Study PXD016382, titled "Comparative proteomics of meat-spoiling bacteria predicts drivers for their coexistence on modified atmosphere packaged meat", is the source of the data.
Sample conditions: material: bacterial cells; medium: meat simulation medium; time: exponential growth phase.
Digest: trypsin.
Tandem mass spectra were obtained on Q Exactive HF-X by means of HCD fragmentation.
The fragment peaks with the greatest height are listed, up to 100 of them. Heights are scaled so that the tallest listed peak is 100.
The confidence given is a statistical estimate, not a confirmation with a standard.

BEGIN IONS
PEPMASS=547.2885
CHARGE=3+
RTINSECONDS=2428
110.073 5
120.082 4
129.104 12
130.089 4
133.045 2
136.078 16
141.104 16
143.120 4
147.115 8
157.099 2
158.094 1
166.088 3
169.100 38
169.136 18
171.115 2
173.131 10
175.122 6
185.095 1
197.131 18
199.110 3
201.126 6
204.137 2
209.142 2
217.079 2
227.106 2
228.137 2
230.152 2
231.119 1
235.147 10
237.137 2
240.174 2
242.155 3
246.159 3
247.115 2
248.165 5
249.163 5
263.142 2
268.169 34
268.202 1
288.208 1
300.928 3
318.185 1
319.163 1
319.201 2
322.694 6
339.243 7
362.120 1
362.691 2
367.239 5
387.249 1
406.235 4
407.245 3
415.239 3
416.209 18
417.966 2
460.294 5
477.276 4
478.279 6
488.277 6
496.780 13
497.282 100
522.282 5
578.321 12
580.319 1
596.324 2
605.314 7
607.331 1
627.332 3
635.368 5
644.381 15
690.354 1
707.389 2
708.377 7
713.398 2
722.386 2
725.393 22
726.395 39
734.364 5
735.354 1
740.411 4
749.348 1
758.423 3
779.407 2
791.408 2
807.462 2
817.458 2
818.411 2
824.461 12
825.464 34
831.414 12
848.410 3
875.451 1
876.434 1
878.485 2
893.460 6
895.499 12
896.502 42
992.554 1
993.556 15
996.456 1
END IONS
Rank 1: KMVYISC(cam)NPSTLAR
Confidence in the match: good, 90%
Modifications: carbamidomethylation on C7; Precursor mass error: +13.1 ppm; Matched intensity: 10%; Bond coverage: 7 of 13; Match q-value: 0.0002; From protein: 23S rRNA (Uracil(1939)-C(5))-methyltransferase RlmD (rlmD, A0AAW9K162); Location: 410-423; Species: Carnobacterium maltaromaticum; Residues whose order the peaks leave open: K1-Y4, S6-C7, P9-S10, T11-L12
Peak identities:
133.045	immonium C(cam)
136.078	immonium Y
158.094	y1-NH3
175.122	y1
246.159	y2
318.185	b5^2+
322.694	y6^2+
460.294	y4
522.282	b4
635.368	b5
644.381	y6
740.411	y7-H2O
758.423	y7
Likely co-fragmented peptide: VPAVFTASATK (2+), giving y1 147.115, b2 197.131, y2 248.165, b3 268.169, y3 319.201, b4 367.239, y4 406.235, y5 477.276, y6 578.321, y7 725.393, y8 824.461, y9 895.499, y10 992.554